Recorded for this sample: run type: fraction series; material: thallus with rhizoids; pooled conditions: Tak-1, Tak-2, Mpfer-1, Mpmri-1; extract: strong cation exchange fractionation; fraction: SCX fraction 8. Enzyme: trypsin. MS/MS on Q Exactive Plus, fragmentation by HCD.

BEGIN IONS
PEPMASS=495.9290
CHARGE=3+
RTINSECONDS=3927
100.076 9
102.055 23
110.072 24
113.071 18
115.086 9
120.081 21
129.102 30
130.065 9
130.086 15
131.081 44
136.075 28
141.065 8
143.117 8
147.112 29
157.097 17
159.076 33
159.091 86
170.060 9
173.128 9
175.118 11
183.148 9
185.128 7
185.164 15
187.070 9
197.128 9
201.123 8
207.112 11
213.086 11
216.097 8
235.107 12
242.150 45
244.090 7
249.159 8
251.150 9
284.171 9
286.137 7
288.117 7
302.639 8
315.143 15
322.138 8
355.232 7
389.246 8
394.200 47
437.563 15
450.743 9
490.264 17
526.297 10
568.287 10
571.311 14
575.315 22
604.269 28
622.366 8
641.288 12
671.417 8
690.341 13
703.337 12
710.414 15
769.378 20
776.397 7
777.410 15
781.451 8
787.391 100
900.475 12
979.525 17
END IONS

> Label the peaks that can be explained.
  147.112 y1+
  389.246 y3+
  575.315 y5+
  690.341 y6+
  787.391 y7+
  394.200 y7++
  900.475 y8+
  450.743 y8++
  571.311 y11++
  159.076 b2+
  129.102 y1-H2O+
  130.086 y1-NH3+
  769.378 y7-H2O+
  141.065 b2-H2O+
  568.287 b6-H2O+
  131.081 a2+
  185.128 AL internal
  187.070 GE internal
  213.086 PD internal
  242.150 GAL internal
  315.143 WGA internal
  355.232 GALL internal
  641.288 PDGENK internal
  102.055 immonium E
  159.091 immonium W

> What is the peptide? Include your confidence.
GTWGALLPDGENKK [0.99]

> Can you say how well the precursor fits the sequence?
A theoretical m/z of 495.9281 puts the error at +1.9 ppm.

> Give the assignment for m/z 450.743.
It is y8++ at m/z 450.743: the last 8 residues (LPDGENKK), charge 2+.

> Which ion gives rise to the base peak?
For m/z 787.391, the assignment is y7+: the last 7 residues (PDGENKK), charge 1+.